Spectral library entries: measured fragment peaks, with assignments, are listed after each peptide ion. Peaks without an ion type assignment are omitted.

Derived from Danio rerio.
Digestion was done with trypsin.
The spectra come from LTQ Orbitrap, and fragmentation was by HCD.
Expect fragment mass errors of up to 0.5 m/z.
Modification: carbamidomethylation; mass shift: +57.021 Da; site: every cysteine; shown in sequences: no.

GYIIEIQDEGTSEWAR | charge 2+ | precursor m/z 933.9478
175.15	16	y1+
193.20	19	a2+
221.06	35	b2+
334.26	54	b3+
432.26	26	y3+
447.25	23	b4+
558.23	13	b5-H2O+
576.37	28	b5+
767.63	12	y13++
806.42	21	y7+
807.32	12	y7+ iso1
1050.42	45	y9+
1161.50	30	y10-NH3+
1178.45	100	y10+
1179.44	66	y10+ iso1
1291.51	34	y11+
1420.58	46	y12+
1421.57	44	y12+ iso1
1533.67	16	y13+
Est. probability: 0.99

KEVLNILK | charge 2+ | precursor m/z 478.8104
129.15	100	y1-H2O+
147.08	52	y1+
240.12	15	b2-H2O+
244.19	19	y4++
260.12	25	y2+
357.25	15	b3+
487.30	15	y4+
567.29	26	b5-NH3+
584.41	18	b5+
600.43	16	y5+
680.38	23	b6-NH3+
697.41	25	b6+
699.43	48	y6+
700.36	26	y6+ iso1
810.46	17	b7+
828.44	52	y7+
Est. probability: 0.99